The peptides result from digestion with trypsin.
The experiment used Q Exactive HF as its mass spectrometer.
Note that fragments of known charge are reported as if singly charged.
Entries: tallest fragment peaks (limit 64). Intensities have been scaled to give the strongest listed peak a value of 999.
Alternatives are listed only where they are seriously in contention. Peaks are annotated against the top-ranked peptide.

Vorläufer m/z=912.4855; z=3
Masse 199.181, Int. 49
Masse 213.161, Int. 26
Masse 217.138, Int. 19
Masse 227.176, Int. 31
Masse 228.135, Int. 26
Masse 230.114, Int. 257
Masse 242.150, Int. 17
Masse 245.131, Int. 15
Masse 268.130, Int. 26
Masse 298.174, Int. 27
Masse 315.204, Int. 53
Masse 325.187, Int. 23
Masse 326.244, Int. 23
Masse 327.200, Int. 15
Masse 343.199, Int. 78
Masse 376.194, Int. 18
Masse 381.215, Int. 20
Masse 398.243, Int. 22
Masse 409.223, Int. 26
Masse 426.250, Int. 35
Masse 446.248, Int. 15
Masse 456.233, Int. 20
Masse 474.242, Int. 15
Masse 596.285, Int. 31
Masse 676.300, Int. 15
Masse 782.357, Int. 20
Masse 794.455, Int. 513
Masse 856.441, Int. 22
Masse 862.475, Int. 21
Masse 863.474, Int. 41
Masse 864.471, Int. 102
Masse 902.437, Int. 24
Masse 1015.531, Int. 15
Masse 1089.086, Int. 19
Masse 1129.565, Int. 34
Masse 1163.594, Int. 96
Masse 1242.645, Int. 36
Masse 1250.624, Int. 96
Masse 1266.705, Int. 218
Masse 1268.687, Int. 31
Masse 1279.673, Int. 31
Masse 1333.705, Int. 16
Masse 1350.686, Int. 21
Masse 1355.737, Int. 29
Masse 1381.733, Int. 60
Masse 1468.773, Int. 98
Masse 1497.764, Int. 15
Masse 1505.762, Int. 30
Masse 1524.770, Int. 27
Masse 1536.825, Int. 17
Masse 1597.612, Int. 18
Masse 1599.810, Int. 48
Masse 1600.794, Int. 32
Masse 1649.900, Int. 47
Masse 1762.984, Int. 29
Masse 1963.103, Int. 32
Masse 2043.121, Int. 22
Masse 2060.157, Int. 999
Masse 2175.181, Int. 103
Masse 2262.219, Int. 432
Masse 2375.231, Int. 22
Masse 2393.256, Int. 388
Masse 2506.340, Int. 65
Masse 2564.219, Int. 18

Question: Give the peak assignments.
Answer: int. LL-CO = 199.181, int. LM-CO = 217.138, int. LL = 227.176, b3 = 230.114, int. GAL = 242.150, int. LM = 245.131, a4 = 315.204, b4-H2O = 325.187, b4 = 343.199, y4-NH3 = 409.223, y4 = 426.250, a5 = 446.248, b5-H2O = 456.233, b5 = 474.242, b7 = 676.300, y8 = 794.455, b17++ = 863.474, y13 = 1279.673, y15 = 1536.825, y16 = 1649.900, y17 = 1762.984, y19 = 1963.103, y20-NH3 = 2043.121, y20 = 2060.157, y21 = 2175.181, y22 = 2262.219, y23-H2O = 2375.231, y23 = 2393.256, y24 = 2506.340

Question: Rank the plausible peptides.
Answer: TGALMSDPSLLLTRPTATDPSLAPPGR
Match confidence: 99%
Other candidates: n/a